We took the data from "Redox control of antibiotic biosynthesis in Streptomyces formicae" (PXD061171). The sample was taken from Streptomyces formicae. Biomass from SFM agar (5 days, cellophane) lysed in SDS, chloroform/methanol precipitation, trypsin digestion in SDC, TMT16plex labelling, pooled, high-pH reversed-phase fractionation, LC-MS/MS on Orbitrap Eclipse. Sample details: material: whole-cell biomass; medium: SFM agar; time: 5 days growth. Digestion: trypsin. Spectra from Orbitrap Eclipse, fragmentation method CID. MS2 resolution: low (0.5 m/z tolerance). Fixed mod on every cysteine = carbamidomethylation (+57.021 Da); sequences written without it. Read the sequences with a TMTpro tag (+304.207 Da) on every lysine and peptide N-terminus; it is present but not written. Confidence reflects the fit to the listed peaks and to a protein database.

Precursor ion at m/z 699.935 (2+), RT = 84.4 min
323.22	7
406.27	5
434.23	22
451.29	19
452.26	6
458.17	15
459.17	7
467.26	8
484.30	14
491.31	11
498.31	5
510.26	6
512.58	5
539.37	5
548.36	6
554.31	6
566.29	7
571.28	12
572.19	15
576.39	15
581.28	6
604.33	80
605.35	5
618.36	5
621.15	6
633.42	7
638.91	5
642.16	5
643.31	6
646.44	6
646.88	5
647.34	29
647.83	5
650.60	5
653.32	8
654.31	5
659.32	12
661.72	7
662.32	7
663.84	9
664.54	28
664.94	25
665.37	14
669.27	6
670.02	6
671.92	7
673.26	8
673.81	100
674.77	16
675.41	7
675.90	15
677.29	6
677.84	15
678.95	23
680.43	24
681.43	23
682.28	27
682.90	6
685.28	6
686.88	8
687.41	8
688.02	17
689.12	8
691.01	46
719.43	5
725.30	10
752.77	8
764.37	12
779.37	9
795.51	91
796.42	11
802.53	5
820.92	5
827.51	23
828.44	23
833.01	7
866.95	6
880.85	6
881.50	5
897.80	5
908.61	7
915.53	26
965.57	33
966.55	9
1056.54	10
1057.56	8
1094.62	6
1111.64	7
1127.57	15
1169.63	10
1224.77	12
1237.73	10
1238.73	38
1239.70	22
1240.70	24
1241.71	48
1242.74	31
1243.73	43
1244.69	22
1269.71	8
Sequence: EGIPTLPVLR [firm, 99%]
Mods: only the fixed ones
Theoretical neutral mass: 1397.8567 Da
Matched intensity: 29%
Backbone bonds with an ion: 7 of 9
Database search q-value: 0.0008
Precursor neutral mass: 1397.855 Da
Residues the ladder does not order: P4-T5, P7-V8
Marked peaks: 406.27 (a1); 434.23 (b1); 467.26 (y4-NH3); 484.30 (y4); 491.31 (b2); 576.39 (a3); 604.33 (b3); 605.35 (b3+i); 680.43 (y6-H2O); 691.01 (prec-H2O(2+)); 795.51 (y7); 796.42 (y7+i); 802.53 (b5); 908.61 (y8); 915.53 (b6); 965.57 (y9); 966.55 (y9+i); 1111.64 (b8); 1224.77 (b9)